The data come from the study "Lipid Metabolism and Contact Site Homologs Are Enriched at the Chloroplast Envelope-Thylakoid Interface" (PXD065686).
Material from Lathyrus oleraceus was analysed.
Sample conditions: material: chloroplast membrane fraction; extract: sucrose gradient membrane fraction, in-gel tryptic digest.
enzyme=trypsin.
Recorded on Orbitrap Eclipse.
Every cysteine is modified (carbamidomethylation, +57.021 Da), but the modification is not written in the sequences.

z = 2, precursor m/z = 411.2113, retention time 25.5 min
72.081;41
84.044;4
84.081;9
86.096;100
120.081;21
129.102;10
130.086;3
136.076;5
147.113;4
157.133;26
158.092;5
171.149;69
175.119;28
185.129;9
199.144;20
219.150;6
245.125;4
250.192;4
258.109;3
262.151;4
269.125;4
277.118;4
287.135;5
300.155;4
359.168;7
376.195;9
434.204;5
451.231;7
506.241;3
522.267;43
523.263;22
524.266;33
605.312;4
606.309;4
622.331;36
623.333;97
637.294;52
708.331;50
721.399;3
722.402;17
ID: IADAFER - very strong
Modifications: none; Molecular formula: C36H56N10O12; Monoisotopic mass: 820.4079 Da; Share of listed intensity explained: 47%; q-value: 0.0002; Order not shown by the fragments: F5-E6
Peak assignments:
ion	m/z
immonium E-H2O	84.044
immonium L/I	86.096
immonium F	120.081
a2	157.133
y1-NH3	158.092
y1	175.119
b2	185.129
internal-ADA	258.109
internal-FE	277.118
y2-NH3	287.135
b3	300.155
y3-NH3	434.204
y3	451.231
y4	522.267
y5	637.294
y6	708.331
Apparently also in the isolation window: VVVFNSR/2 at m/z 410.74, with b2 199.144, y2 262.151, y3 376.195, y4 523.263, y5 622.331, y6 721.399